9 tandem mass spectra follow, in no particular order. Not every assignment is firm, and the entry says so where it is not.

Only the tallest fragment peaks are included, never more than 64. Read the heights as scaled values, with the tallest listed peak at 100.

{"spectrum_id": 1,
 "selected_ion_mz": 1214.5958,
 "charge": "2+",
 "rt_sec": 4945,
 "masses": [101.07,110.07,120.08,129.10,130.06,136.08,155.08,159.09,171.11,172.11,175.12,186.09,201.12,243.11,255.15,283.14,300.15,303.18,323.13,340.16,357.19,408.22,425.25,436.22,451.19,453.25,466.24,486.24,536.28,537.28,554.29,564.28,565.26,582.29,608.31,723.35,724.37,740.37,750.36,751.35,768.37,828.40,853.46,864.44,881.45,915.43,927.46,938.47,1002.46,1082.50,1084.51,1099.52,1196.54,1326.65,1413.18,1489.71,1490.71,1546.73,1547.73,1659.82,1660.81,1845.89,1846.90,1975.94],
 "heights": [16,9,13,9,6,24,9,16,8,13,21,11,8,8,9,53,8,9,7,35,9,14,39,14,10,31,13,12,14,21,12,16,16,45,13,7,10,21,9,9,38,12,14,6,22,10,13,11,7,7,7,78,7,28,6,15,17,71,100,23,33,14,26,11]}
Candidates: not identified

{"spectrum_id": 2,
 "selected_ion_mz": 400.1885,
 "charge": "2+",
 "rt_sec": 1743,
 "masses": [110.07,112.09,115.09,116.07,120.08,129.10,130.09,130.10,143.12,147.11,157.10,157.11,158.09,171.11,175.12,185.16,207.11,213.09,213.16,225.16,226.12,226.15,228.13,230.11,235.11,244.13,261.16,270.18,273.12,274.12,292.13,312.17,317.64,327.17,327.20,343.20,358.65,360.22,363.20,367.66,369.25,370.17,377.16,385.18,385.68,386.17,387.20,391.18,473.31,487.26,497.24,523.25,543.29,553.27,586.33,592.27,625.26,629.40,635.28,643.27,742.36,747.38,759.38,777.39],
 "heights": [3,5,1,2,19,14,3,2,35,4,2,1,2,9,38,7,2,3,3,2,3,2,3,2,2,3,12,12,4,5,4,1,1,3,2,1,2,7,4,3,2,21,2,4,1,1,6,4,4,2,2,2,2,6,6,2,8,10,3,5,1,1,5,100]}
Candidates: unassigned

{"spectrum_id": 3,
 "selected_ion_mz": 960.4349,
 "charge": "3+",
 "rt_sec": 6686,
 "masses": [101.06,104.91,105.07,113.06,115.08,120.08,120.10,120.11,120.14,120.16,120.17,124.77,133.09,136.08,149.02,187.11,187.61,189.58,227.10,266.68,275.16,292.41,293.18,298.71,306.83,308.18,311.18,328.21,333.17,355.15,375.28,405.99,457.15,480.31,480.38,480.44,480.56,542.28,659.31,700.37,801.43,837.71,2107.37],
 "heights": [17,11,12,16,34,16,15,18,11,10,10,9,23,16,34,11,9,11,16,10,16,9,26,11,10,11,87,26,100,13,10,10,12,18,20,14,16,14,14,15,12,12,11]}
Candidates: not identified

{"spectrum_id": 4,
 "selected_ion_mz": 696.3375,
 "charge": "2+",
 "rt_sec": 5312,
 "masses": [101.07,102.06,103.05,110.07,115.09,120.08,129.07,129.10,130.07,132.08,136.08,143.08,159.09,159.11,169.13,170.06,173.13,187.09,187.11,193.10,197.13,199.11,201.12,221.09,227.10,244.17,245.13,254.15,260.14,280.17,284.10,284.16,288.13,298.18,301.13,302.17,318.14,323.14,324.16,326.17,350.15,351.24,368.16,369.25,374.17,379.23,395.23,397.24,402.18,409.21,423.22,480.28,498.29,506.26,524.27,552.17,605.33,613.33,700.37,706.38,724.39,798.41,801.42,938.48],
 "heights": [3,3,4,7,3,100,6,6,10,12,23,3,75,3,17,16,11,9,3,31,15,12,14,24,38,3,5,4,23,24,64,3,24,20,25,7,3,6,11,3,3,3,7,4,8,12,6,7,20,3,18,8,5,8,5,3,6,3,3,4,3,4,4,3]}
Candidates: unknown

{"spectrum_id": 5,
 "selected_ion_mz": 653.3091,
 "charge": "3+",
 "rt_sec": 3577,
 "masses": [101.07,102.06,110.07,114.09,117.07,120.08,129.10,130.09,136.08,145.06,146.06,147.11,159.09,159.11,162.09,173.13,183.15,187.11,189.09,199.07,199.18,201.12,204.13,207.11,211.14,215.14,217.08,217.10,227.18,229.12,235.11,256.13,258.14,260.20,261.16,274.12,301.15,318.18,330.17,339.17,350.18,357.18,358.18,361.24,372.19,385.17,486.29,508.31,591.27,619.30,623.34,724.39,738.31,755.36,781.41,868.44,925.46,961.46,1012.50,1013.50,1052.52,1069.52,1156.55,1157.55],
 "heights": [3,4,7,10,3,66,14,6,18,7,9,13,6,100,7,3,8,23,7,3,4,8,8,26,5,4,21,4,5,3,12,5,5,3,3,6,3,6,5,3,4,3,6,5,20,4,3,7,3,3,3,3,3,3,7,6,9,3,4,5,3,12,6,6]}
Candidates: unknown

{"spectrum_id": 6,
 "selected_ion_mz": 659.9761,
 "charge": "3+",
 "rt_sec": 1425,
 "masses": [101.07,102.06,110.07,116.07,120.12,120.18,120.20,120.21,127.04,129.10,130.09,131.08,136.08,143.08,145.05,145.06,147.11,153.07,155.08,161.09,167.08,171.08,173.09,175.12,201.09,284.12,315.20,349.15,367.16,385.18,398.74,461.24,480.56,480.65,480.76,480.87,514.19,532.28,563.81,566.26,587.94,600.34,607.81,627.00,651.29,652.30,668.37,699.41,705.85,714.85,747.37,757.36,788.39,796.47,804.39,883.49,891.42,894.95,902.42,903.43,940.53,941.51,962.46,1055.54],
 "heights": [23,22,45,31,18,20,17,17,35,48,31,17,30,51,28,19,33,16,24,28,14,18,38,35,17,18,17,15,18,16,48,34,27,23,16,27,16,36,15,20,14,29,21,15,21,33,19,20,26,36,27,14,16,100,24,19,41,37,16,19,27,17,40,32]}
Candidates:
#1 EATTM(+15.99)GGTSADGSPVERPAK (confidence 0.99)
Formula: C79H132N24O33S
Error: -2.3 ppm
Order not fixed by the main ion series: E1-A2, G6-A10, E16-R17, P18-A19
Fragment assignments: {"y1": 147.11, "y3": 315.20, "y5": 600.34, "y6": 699.41, "y7": 796.47, "y7(2+)": 398.74, "y8": 883.49, "y9": 940.53, "y10": 1055.54, "y15(2+)": 714.85, "y16(2+)": 788.39, "b2": 201.09, "y1-18": 129.10, "y1-17": 130.09, "y15-18(2+)": 705.85, "b3-18": 284.12, "b4-18": 385.18, "a1": 102.06, "a2": 173.09}

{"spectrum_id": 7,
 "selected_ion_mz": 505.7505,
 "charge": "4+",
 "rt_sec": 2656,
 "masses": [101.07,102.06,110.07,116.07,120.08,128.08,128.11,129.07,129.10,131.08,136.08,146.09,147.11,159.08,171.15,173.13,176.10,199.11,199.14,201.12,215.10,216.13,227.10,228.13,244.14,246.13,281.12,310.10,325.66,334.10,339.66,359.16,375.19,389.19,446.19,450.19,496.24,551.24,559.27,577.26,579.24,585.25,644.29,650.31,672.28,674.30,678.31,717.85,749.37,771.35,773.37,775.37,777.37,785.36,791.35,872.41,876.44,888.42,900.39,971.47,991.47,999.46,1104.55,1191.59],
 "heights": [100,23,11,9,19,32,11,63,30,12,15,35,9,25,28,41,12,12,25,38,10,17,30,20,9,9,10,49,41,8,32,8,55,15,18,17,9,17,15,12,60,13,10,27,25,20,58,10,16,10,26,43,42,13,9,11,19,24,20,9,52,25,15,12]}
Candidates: none found

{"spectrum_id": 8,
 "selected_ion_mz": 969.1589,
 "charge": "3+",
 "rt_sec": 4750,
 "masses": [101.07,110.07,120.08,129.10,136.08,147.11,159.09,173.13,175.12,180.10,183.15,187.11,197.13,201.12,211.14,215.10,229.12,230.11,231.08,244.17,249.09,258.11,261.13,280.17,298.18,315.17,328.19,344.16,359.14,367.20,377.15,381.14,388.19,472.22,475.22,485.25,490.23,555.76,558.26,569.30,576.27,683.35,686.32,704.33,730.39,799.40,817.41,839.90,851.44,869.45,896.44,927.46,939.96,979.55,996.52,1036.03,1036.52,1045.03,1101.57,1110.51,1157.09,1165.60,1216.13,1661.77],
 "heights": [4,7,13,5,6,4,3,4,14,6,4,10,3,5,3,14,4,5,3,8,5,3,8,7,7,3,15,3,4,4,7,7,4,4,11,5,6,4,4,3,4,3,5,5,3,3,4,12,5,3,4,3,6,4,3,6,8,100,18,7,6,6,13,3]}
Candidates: not identified

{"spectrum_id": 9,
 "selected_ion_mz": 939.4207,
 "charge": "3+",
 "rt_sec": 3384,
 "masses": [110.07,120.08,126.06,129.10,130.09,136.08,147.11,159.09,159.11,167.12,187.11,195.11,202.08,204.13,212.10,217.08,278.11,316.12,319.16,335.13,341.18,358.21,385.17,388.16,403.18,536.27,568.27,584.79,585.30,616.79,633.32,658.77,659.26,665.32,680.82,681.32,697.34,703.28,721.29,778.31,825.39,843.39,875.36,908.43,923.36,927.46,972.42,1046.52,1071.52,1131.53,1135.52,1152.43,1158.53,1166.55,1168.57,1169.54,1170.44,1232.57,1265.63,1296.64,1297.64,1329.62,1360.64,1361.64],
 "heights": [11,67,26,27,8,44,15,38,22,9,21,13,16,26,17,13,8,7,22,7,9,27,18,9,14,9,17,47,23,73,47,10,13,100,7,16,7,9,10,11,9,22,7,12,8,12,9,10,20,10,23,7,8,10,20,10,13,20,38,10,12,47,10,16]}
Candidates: no reliable match

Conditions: Organism(s): Drosophila melanogaster. Protease: trypsin. Fragmentation: HCD; instrument: Q Exactive.